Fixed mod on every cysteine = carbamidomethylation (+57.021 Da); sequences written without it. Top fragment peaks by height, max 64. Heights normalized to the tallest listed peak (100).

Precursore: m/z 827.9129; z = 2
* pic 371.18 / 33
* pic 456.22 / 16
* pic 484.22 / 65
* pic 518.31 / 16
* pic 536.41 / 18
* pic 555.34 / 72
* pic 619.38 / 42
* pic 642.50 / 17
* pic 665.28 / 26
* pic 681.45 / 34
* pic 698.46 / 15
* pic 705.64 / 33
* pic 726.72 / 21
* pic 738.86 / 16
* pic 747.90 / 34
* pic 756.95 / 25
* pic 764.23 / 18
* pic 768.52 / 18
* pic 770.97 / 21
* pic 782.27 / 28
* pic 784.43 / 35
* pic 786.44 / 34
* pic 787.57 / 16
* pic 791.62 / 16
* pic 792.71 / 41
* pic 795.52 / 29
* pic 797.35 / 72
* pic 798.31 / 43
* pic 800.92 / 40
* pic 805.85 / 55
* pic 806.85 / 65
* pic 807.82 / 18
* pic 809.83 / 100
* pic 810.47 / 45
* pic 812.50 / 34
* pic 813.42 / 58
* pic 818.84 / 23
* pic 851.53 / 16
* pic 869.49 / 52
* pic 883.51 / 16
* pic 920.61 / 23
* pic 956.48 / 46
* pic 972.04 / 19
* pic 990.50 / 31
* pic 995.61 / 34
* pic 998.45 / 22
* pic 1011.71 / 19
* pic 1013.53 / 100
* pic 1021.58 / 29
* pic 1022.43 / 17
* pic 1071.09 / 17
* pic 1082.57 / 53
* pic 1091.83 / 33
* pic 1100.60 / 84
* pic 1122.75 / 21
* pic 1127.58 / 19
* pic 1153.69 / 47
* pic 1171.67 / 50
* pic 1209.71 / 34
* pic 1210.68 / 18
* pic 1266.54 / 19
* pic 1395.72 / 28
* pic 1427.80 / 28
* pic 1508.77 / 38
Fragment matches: y4 = 518.31, y5 +T = 619.38, y7 +SY = 869.49, y8 +S = 956.48, y9 +G = 1013.53, y10 +S = 1100.60, y11 +A = 1171.67, y14++ +LDL = 756.95, b3 +(carb)-VLD = 371.18, b4 +L = 484.22, b5 +A = 555.34, b6 +S = 642.50, b8 +GS = 786.44, b12 = 1266.54, b13 +E = 1395.72, b14 +L = 1508.77, y7-H2O = 851.53, b7-H2O = 681.45, b8-H2O = 768.52, precursor-H2O++ = 818.84, b8 M+1 = 787.57
Likeliest peptide: (carb)-VLDLASGSSYTEELK
Estimated confidence: highly likely
Elemental formula: C71H115N17O28
Precursor mass error: +0.9 ppm
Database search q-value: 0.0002
Organism: Bacillus subtilis

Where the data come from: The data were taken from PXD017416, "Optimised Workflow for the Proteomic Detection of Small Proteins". The sample originates from Bacillus subtilis subsp. subtilis str. 168. Conditions of this sample: strain: 168 trp+; material: cells; extract: Lys-C digest; method: LTQ Orbitrap Elite, CID. Frag. method: CID. Fragment tolerance: 0.5 m/z.